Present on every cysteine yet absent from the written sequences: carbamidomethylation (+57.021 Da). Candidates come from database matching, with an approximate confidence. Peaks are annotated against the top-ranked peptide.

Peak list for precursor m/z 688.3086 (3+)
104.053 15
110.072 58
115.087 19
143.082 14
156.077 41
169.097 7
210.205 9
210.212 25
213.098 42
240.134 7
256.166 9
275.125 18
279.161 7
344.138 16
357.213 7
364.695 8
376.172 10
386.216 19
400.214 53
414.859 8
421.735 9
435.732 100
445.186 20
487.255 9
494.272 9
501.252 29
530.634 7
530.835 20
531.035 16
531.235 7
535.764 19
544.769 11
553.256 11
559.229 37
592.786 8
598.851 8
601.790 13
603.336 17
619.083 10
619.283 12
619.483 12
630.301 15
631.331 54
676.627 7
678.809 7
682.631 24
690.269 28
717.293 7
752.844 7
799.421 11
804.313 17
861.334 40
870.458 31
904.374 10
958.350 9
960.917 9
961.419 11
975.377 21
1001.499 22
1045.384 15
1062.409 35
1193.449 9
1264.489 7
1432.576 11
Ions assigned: 156.077: y1 +H; 213.098: y2 +G; 344.138: y3 +M; 445.186: y4 +T; 559.229: y5 +N; 690.269: y6 +M; 804.313: y7 +N; 861.334: y8 +G; 975.377: y9 +N; 1062.409: y10 +S; 1193.449: y11 +M; 1264.489: y12 +A; 1432.576: y14 +PA; 904.374: y17++ +THH; 960.917: y18++ +L; 143.082: b2 +AA; 256.166: b3 +L; 357.213: b4 +T; 494.272: b5 +H; 631.331: b6 +H; 364.695: b7++ +P; 799.421: b8 +A; 400.214: b8++; 870.458: b9 +A; 435.732: b9++; 1001.499: b10 +M; 501.252: b10++; 544.769: b11++ +S; 601.790: b12++ +N; 630.301: b13++ +G; 752.844: b15++ +NM; 958.350: y9-NH3; 1045.384: y10-NH3; 535.764: b11-H2O++; 592.786: b12-H2O++; 678.809: b14-NH3++; 115.087: a2; 603.336: a6; 682.631: precursor-NH3+++; 169.097: internal-PA; 240.134: internal-PAA; 275.125: internal-HH; 376.172: internal-THH; 104.053: immonium M; 110.072: immonium H; 961.419: y18++ iso1
Proposed sequence: AALTHHPAAMSNGNMNTMGH
Assignment confidence: 99%
Also possible: -
Elemental formula: C83H131N29O27S3
Share of listed intensity explained: 83%
Bonds covered: 18 of 19
Protein match: Cyclic AMP-responsive element-binding protein 5 (CREB5, Q02930)
Observed mass: 2061.904 Da
Residues whose order the peaks leave open: none

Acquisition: Taxonomy: Homo sapiens. Conditions of this sample: strain: U2OS; material: cells; extract: SUMO-modified peptides enriched; method: Q Exactive HF, fractionated; fraction: fraction 5. Fragmentation: HCD.